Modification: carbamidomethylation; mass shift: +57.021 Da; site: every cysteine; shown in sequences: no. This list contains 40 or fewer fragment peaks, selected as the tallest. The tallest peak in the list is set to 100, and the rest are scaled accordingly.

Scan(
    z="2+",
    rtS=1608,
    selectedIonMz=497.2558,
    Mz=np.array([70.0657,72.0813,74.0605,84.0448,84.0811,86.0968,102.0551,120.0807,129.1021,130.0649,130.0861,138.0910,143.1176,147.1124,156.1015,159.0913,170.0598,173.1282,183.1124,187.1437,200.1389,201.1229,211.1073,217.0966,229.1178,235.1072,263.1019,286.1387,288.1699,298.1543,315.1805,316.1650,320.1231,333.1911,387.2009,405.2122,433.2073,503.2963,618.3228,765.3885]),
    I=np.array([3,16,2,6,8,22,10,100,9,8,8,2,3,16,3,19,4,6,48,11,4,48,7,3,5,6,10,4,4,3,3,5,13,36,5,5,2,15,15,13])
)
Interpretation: EVFDGIWK
Estimated confidence: 99%
Chemical formula: C48H68N10O13
Monoisotopic mass: 992.4967 Da
Measured neutral mass: 992.497 Da
Peak assignments: 147.11 y_1, 333.19 y_2, 503.30 y_4, 618.32 y_5, 765.39 y_6, 229.12 b_2, 129.10 y_1-H2O, 130.09 y_1-NH3, 315.18 y_2-H2O, 316.17 y_2-NH3, 211.11 b_2-H2O, 102.06 a_1, 201.12 a_2, 235.11 int. FD-CO, 263.10 int. FD, 286.14 int. DGI, 320.12 int. FDG, 433.21 int. FDGI, 72.08 immonium V, 84.04 immonium E-H2O, 84.08 immonium K-NH3, 86.10 immonium L/I, 120.08 immonium F, 159.09 immonium W

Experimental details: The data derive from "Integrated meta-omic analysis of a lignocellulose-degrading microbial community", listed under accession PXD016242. Sample conditions: organism: SEM1b microbial consortium (Ruminiclostridium thermocellum, Coprothermobacter proteolyticus, Methanothermobacter thermautotrophicus and others); material: cells from culture; medium: spruce cellulose medium; time: 18 h. Protein digestion was performed with trypsin. Mass spectrometer Q Exactive, fragmentation HCD.